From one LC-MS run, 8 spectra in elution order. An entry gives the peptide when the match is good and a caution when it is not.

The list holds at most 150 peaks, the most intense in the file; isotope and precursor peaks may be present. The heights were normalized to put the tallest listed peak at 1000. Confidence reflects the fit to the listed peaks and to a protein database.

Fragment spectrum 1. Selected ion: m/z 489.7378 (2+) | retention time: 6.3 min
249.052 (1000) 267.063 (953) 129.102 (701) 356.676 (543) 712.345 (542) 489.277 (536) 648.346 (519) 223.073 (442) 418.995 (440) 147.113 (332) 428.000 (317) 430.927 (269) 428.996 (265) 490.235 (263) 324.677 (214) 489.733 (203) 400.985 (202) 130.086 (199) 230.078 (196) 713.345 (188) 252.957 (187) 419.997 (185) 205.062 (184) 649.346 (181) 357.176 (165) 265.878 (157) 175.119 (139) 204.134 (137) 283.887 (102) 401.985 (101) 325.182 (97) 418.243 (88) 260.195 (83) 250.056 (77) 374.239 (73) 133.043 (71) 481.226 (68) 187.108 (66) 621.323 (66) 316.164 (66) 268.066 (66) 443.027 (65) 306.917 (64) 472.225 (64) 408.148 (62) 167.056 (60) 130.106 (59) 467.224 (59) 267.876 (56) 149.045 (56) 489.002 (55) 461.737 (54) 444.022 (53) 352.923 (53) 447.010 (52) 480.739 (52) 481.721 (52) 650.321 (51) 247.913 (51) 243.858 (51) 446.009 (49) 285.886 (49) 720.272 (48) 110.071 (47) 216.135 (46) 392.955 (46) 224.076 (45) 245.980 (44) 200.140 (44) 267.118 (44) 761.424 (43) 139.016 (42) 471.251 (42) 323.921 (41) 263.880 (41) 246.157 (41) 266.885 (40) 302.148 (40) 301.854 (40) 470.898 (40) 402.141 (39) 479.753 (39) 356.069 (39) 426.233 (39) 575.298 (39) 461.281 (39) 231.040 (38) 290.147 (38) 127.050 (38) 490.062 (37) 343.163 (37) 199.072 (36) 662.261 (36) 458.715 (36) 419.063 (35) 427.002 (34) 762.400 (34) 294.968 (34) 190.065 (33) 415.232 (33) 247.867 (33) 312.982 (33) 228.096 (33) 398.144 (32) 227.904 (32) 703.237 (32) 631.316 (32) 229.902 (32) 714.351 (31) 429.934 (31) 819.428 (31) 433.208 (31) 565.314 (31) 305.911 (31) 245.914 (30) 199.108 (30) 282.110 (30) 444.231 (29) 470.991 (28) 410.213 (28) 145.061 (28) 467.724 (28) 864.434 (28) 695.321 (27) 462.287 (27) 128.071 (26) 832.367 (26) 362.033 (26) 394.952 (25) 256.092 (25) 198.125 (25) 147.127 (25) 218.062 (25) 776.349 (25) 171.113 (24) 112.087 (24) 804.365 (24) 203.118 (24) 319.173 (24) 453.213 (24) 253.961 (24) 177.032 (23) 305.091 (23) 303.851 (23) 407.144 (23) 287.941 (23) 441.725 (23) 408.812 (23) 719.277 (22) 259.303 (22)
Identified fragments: 129.10: y1-H2O, 130.09: y1-NH3, 130.11: y1-H2O isotope, 133.04: imm. C(cam), 147.11: y1, 190.07: a1, 218.06: b1, 260.20: y2, 374.24: y3, 471.25: y4-H2O, 480.74: precursor-H2O++, 481.23: precursor-NH3++, 489.73: precursor++, 719.28: b6, 761.42: y7, 804.37: a7, 832.37: b7
Assignment: (cam)-C(cam)GSKDNIK
Posterior probability: 0.15
Other possibilities: C(cam)GSK(cam)DNIK 0.10; C(cam)GSKD(cam)NIK 0.05
The fragments leave the site open.

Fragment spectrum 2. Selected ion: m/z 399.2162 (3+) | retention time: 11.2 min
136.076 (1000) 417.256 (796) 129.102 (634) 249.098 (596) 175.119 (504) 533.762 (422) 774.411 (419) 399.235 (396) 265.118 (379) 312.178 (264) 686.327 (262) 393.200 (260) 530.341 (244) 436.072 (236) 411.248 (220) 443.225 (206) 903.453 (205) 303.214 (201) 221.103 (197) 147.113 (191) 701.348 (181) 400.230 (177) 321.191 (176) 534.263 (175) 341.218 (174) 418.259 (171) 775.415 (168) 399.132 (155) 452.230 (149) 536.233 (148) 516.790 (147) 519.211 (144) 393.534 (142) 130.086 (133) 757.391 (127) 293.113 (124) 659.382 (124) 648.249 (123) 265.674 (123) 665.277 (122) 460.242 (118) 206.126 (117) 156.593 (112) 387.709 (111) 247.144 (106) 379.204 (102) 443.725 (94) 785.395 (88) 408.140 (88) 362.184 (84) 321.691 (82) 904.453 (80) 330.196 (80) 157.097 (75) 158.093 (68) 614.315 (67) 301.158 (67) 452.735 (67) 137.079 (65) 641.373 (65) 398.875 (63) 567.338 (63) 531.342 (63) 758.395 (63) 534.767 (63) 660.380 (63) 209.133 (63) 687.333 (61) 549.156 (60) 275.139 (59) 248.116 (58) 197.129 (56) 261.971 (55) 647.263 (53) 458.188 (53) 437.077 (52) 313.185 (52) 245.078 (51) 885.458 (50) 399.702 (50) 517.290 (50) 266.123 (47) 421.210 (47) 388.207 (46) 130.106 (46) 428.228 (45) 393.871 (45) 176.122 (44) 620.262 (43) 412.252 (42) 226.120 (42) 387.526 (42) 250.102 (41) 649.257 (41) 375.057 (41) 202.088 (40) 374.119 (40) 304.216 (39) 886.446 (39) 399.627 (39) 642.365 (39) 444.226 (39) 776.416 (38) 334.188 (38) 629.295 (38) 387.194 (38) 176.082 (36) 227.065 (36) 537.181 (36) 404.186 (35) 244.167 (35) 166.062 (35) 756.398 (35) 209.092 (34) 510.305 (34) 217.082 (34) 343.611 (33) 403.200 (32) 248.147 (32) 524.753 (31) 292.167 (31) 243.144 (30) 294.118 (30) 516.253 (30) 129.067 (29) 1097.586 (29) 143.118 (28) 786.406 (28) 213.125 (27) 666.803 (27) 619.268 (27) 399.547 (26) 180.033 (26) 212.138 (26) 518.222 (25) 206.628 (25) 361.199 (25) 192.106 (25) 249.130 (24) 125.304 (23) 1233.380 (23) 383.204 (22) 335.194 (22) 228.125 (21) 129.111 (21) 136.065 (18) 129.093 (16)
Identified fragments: 136.08: imm. Y, 137.08: imm. Y isotope, 156.59: y2++, 158.09: y1-NH3, 175.12: y1, 176.12: y1 isotope, 206.13: y3++, 206.63: y3++ isotope, 247.14: y4-NH3++, 312.18: y2, 393.20: b7++, 411.25: y3, 412.25: y3 isotope, 460.24: y8++, 510.31: y4, 516.79: y9++, 517.29: y9++ isotope, 567.34: y5, 629.30: b5, 686.33: b6, 687.33: b6 isotope, 785.40: b7, 786.41: b7 isotope
Assignment: YIH(cam)SAGVVHR
Posterior probability: 0.70
Other possibilities: nothing close

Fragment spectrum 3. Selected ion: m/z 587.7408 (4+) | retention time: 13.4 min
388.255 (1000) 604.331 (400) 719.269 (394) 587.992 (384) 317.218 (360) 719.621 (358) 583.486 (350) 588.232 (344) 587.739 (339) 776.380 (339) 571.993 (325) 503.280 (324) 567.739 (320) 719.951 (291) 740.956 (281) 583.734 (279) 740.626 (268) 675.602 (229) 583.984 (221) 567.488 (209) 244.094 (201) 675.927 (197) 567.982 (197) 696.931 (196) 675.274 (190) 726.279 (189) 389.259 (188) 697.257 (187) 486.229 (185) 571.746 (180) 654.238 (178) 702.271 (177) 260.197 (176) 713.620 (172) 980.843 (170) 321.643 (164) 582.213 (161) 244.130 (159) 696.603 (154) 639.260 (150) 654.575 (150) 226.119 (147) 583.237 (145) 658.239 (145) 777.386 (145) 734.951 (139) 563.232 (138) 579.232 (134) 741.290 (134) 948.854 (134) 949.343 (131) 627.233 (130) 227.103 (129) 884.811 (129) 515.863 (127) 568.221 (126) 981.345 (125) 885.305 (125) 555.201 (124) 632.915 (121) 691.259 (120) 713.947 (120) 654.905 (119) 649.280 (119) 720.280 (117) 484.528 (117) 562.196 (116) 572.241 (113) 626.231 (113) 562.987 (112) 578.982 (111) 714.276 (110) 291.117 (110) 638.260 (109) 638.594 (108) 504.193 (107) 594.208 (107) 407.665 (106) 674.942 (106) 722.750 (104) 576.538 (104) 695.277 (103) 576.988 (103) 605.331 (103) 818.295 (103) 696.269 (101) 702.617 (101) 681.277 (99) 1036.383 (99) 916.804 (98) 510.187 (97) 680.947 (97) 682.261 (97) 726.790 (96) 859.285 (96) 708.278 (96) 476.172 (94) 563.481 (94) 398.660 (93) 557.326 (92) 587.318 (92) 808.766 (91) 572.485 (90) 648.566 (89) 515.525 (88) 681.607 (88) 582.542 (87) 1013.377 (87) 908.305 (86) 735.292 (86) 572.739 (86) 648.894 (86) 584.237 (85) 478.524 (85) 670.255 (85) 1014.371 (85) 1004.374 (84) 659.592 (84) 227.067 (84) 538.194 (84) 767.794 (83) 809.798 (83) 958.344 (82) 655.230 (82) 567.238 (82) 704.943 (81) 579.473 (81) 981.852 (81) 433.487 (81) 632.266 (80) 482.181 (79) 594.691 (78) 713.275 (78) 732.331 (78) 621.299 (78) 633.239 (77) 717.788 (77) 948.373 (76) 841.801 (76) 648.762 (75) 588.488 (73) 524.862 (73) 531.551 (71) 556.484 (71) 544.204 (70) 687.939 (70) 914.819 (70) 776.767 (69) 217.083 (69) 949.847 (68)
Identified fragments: 226.12: b2-H2O, 227.10: b2-NH3, 244.09: internal-DAG, 244.13: b2, 260.20: y2, 317.22: y3, 388.26: y4, 389.26: y4 isotope, 484.53: y13+++, 486.23: b5, 503.28: y5, 524.86: b13+++, 582.21: b15+++, 582.54: b15+++ isotope, 583.24: precursor-H2O++++, 583.49: precursor-NH3++++, 583.73: precursor-NH3++++ isotope, 583.98: precursor-NH3++++ 2nd isotope, 584.24: precursor-NH3++++ 3rd isotope, 587.74: precursor++++, 587.99: precursor++++ isotope, 604.33: y6, 605.33: y6 isotope, 632.27: b6-NH3, 648.76: y12-H2O++, 654.24: b17+++, 654.58: b17+++ isotope, 654.91: b17+++ 2nd isotope, 658.24: b11++, 659.59: y18+++, 702.27: y19+++, 713.28: b12-H2O++, 717.79: y13-NH3++, 726.28: y13++, 732.33: b7-H2O, 740.63: y20+++, 740.96: y20+++ isotope, 741.29: y20+++ 2nd isotope, 776.38: y8, 777.39: y8 isotope, 841.80: y15-NH3++, 914.82: b16-NH3++, 980.84: b17++, 981.35: b17++ isotope, 981.85: b17++ 2nd isotope, 1036.38: b19-NH3++
Assignment: KDQGGYTM(ox)HQDQEGDTDAGLK and a calcium ion in place of two protons (+37.947 Da), position not fixed by the fragments
Posterior probability: 0.85
Other possibilities: nothing close
Protein: Microtubule-associated protein tau (MAPT, P10636) | Species: Homo sapiens

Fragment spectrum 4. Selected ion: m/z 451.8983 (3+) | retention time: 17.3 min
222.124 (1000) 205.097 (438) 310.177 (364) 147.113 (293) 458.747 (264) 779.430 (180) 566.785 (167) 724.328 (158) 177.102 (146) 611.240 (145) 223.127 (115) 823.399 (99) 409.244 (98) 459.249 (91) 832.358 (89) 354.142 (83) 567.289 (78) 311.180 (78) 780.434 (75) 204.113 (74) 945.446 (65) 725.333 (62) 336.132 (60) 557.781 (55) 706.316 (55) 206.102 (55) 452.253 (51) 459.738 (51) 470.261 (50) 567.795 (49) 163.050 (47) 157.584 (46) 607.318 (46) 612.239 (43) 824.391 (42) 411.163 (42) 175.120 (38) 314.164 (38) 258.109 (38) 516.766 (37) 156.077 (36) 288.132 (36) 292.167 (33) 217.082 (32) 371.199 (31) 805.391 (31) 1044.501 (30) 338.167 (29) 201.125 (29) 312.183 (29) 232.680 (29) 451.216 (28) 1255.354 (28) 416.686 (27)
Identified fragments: no ion series assigned
Assignment: unidentified

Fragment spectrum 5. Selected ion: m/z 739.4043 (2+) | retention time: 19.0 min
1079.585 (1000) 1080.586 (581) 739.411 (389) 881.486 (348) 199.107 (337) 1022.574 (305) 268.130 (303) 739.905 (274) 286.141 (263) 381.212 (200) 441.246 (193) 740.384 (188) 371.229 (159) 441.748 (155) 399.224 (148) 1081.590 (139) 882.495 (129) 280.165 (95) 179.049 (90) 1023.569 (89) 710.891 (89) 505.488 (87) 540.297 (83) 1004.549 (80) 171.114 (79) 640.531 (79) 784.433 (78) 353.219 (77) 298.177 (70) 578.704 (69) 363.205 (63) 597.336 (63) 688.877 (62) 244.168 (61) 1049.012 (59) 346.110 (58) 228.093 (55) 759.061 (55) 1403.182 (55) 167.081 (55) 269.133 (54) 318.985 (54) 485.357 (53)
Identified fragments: 171.11: a2, 199.11: b2, 244.17: y2, 268.13: b3-H2O, 269.13: b3-H2O isotope, 280.17: internal-PSL-H2O, 286.14: b3, 298.18: internal-PSL, 371.23: a4, 381.21: b4-H2O, 399.22: b4, 441.25: y7++, 441.75: y7++ isotope, 540.30: y9++, 688.88: y12++, 784.43: y6, 881.49: y7, 882.50: y7 isotope, 1079.59: y9, 1080.59: y9 isotope, 1081.59: y9 2nd isotope
Assignment: TPSLPTPPTRE(cam)PK
Posterior probability: 0.70
Other possibilities: nothing close

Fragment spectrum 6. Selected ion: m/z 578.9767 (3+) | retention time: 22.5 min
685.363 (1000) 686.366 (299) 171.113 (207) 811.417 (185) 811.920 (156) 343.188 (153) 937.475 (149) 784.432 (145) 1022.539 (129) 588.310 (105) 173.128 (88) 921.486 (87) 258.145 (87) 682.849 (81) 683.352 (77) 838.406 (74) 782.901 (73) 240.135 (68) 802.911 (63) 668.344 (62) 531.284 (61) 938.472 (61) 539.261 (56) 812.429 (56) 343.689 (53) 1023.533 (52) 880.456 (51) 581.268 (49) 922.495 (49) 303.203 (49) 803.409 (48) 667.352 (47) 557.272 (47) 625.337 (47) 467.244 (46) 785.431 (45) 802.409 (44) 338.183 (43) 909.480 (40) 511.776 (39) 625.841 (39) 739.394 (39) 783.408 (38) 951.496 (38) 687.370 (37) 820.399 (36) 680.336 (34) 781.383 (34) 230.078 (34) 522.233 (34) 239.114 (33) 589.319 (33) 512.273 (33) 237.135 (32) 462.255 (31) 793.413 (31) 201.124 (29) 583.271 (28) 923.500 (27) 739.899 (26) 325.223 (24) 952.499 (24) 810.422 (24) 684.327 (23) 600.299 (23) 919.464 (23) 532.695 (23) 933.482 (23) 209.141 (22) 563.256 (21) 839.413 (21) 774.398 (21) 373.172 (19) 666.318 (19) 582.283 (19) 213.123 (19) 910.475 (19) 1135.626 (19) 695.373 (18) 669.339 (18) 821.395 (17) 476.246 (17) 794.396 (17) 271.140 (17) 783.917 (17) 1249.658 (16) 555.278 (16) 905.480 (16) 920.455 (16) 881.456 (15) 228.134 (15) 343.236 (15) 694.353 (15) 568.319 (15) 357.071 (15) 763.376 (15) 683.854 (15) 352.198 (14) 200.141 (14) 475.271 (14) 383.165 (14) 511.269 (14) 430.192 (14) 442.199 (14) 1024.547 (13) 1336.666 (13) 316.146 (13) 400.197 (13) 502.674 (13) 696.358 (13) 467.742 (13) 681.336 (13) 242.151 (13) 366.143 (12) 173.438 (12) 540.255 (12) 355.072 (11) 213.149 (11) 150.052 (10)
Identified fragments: 171.11: b2, 173.13: internal-SL-CO, 200.14: internal-NI-CO, 201.12: internal-SL, 209.14: internal-HV-CO, 228.13: internal-NI, 230.08: internal-DN, 237.14: internal-HV, 239.11: internal-TH, 240.14: b3-H2O, 258.15: b3, 271.14: internal-NK(fo), 303.20: y2, 338.18: internal-THV, 343.19: y7++, 343.69: y7++ isotope, 352.20: internal-ITH, 373.17: internal-GSLD, 383.17: internal-PGGGN, 430.19: internal-SLDN, 467.24: b9-H2O++, 467.74: b9-H2O++ isotope, 476.25: b9++, 511.78: y10++, 512.27: y10++ isotope, 531.28: y5, 539.26: internal-PGGGNK(fo), 568.32: y11++, 582.28: b6-H2O, 583.27: b6-NH3, 588.31: y6, 589.32: y6 isotope, 600.30: b6, 625.34: y12++, 625.84: y12++ isotope, 668.34: y7-NH3, 682.85: y13++, 683.35: y13++ isotope, 683.85: y13++ 2nd isotope, 685.36: y7, 686.37: y7 isotope, 687.37: y7 2nd isotope, 695.37: b7-H2O, 696.36: b7-NH3, 739.39: y14++, 739.90: y14++ isotope, 774.40: y15-NH3++, 782.90: y15++, 783.41: y15++ isotope, 784.43: y8, 785.43: y8 isotope, 802.41: y16-H2O++, 802.91: y16-NH3++, 803.41: y16-NH3++ isotope, 811.42: y16++, 811.92: y16++ isotope, 921.49: y9, 922.50: y9 isotope, 923.50: a9, 933.48: b9-H2O, 951.50: b9, 952.50: b9 isotope, 1022.54: y10, 1135.63: y11, 1249.66: y12
Assignment: IGSLDNITHVPGGGNK(fo)K
Posterior probability: 0.90
Other possibilities: nothing close
Mods: formylation on K16 | Share of listed intensity explained: 76% | Bond coverage: 13 of 16 | Protein: Microtubule-associated protein tau (MAPT, P10636) | Species: Homo sapiens | Residues the ladder does not order: G13-N15, K16-K17

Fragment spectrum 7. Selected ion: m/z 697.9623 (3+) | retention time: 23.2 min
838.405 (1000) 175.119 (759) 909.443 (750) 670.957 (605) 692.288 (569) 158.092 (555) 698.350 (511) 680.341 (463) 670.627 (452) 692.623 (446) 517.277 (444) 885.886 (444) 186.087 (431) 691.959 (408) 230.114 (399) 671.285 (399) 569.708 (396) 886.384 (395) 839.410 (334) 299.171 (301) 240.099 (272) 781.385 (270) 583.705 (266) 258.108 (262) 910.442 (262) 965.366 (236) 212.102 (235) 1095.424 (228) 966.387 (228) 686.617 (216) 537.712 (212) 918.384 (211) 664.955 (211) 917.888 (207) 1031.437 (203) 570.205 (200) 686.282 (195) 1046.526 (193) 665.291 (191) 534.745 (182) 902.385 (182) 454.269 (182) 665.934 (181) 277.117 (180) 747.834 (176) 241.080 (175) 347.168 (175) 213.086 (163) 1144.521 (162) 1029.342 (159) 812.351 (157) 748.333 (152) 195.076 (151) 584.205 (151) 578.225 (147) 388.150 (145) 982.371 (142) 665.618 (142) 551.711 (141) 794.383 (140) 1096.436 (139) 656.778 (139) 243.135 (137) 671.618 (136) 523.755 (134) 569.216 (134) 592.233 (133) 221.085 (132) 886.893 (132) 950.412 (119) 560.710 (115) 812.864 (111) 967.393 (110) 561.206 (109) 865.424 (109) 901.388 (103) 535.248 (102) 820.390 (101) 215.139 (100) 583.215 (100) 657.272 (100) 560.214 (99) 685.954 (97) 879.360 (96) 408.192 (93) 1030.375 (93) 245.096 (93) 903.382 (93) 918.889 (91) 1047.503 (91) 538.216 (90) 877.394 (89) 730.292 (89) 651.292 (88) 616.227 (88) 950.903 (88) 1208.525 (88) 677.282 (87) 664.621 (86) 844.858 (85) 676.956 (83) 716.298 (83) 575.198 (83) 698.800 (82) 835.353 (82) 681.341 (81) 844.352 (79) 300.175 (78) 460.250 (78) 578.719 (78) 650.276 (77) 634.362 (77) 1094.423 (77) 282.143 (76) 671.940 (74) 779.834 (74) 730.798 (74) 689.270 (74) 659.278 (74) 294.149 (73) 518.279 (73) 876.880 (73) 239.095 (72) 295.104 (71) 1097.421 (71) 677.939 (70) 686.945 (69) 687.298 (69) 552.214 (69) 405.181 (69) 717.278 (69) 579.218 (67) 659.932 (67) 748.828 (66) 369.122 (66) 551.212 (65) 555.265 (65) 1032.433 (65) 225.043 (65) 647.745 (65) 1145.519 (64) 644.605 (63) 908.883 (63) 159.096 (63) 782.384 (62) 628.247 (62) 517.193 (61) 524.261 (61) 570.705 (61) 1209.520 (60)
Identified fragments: 158.09: y1-NH3, 159.10: y1-NH3 isotope, 175.12: y1, 230.11: a2, 240.10: b2-H2O, 241.08: b2-NH3, 258.11: b2, 277.12: internal-EF, 347.17: y3, 388.15: b3-NH3, 405.18: b3, 460.25: y4, 517.19: b4-NH3, 517.28: y5, 518.28: y5 isotope, 523.76: y10++, 524.26: y10++ isotope, 583.22: b9-H2O++, 583.71: b9-NH3++, 584.21: b9-NH3++ isotope, 647.75: b11-NH3++, 656.78: y12++, 680.34: y6, 681.34: y6 isotope, 691.96: precursor-H2O+++, 692.29: precursor-NH3+++, 692.62: precursor-NH3+++ isotope, 730.29: y13++, 730.80: y13++ isotope, 747.83: y14-CH4SO++, 748.33: y14-CH4SO++ isotope, 748.83: y14-CH4SO++ 2nd isotope, 779.83: y14++, 781.39: y7, 782.38: y7 isotope, 812.35: y15-CH4SO++, 820.39: y8-H2O, 835.35: y15-H2O++, 838.41: y8, 839.41: y8 isotope, 844.35: y15++, 844.86: y15++ isotope, 885.89: y16-CH4SO++, 886.38: y16-CH4SO++ isotope, 886.89: y16-CH4SO++ 2nd isotope, 908.88: y16-H2O++, 909.44: y9, 910.44: y9 isotope, 917.89: y16++, 918.38: y16++ isotope, 918.89: y16++ 2nd isotope, 982.37: b8-CH4SO, 1029.34: b8-NH3
Assignment: QEFEVM(ox)EDHAGTYGLGDR plus a sodium ion in place of a proton (+21.982 Da), site not determined
Posterior probability: 0.90
Other possibilities: nothing close
Protein: Microtubule-associated protein tau (MAPT, P10636) | Species: Homo sapiens

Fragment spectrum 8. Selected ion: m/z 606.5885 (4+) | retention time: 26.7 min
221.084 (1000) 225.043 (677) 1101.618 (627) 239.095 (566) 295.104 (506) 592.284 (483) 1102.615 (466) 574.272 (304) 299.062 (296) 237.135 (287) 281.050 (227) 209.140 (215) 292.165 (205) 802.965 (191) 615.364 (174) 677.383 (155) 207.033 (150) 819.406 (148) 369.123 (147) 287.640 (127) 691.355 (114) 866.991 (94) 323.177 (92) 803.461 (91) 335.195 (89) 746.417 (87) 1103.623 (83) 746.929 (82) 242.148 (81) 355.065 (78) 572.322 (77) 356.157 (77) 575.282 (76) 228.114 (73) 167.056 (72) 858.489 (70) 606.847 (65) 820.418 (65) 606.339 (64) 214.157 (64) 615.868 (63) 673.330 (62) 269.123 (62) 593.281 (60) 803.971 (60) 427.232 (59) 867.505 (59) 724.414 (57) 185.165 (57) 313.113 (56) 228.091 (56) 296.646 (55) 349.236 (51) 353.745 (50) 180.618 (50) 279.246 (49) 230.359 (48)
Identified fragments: 209.14: a2, 237.14: b2, 269.12: internal-PGGG, 287.64: b7-H2O++, 296.65: b7++, 335.20: y3, 356.16: internal-PGGGS, 572.32: y22++++, 574.27: b7-H2O, 592.28: b7, 615.36: y11++, 615.87: y11++ isotope, 673.33: b8-H2O, 677.38: y6, 691.36: b8, 746.42: y13++, 802.97: y14++, 803.46: y14++ isotope, 819.41: b9, 858.49: y15-NH3++, 866.99: y15++, 1101.62: y10, 1102.62: y10 isotope, 1103.62: y10 2nd isotope
Assignment: HVPGGGSVQIVYKPVDLS(fo)KVTSK
Posterior probability: 0.15
Other possibilities: HVPGGGSVQIVYKPVDLSK(fo)VTSK 0.15
The fragments leave the site open.

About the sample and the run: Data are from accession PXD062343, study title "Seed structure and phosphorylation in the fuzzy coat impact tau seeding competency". The sample derives from Homo sapiens. Sample details: treatment: GSK3 beta + SAPK4 (MAPK13) + CK1 delta kinases. Proteins were cut into peptides with trypsin. Note that the data were acquired on Orbitrap Exploris 480 with HCD fragmentation.